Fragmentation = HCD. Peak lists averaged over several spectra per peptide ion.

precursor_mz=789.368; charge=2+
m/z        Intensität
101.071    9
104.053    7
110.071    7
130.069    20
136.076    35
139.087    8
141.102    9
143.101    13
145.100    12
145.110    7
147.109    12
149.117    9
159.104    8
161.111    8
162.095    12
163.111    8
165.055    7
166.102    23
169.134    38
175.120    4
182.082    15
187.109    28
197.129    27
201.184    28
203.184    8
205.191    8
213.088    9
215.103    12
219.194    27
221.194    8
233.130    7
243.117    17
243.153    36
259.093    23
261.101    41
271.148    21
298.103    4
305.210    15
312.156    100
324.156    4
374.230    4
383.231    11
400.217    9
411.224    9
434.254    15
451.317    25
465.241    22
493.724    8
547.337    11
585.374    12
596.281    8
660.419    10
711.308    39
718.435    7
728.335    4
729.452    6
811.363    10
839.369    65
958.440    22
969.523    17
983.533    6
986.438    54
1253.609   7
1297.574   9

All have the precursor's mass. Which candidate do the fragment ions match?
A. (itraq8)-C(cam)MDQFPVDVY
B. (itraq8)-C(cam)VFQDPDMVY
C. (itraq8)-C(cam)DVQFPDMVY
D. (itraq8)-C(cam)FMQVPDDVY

A, namely (itraq8)-C(cam)MDQFPVDVY.

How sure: almost certain
Matched peaks: Imm-Q 101.071, Imm-M 104.053, Imm-Y 136.076, y1+ 182.082, intact tag 305.210, int PVD 312.156, int PVDV 411.224, b1+ 465.241, b2+ 596.281, b3+ 711.308, a4+ 811.363, b4+ 839.369, a5+ 958.440, b5+ 986.438, b8+ 1297.574